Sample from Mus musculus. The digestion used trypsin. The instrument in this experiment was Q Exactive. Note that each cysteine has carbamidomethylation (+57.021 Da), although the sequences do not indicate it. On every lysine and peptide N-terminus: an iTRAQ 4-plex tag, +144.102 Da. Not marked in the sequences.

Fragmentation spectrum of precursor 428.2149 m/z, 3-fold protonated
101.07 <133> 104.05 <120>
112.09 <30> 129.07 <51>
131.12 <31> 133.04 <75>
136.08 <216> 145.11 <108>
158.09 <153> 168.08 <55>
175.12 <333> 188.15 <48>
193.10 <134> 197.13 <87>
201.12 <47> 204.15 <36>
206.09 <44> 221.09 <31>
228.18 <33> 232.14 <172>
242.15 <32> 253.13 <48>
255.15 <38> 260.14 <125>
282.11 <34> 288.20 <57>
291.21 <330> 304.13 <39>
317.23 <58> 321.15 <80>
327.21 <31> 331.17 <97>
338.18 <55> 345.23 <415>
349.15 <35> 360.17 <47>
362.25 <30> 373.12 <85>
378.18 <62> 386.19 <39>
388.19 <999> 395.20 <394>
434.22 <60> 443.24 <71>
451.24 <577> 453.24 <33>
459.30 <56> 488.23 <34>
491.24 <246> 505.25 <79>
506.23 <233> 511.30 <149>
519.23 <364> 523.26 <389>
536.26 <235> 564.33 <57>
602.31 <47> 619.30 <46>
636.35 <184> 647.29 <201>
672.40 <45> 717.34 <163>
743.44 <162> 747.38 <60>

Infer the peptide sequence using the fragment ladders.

The 3+ precursor ion, m/z 428.2149, has neutral mass 1281.623 Da.

y fragments, read from the C-terminus, starting with one water and one proton (19.018):
y1 175.12: +156.10 = R
y2 338.18: +163.06 = Y
y3 395.20: +57.02 = G
y4 523.26: +128.06 = Q
y5 636.35: +113.09 = L/I
Intact peptide (MH+) less the final y ion: 646.28 = a gap, left open

b series read N-terminus first; origin at a proton (1.007):
b1 260.14: +259.13 = D with the terminal +144.10
b2 331.17: +71.03 = A
b3 388.19: +57.02 = G
b4 519.23: +131.04 = M
b5 647.29: +128.06 = Q

Peptide match DAGMQLQGYR; calc. mass 1281.626 Da. Caveat: nothing in these steps tells L from I.

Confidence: 0.99
Matched peaks:
175.12  y1
338.18  y2
395.20  y3
523.26  y4
636.35  y5
260.14  b1
331.17  b2
388.19  b3
519.23  b4
647.29  b5
158.09  y1-NH3
321.15  y2-NH3
378.18  y3-NH3
505.25  y4-H2O
506.23  y4-NH3
747.38  y6-NH3
232.14  a1
491.24  a4
619.30  a5
129.07  internal-AG
193.10  internal-GY-CO
221.09  internal-GY
242.15  internal-QL
349.15  internal-QGY
101.07  Q immonium
104.05  M immonium
112.09  R-NH3 immonium
136.08  Y immonium
145.11  intact tag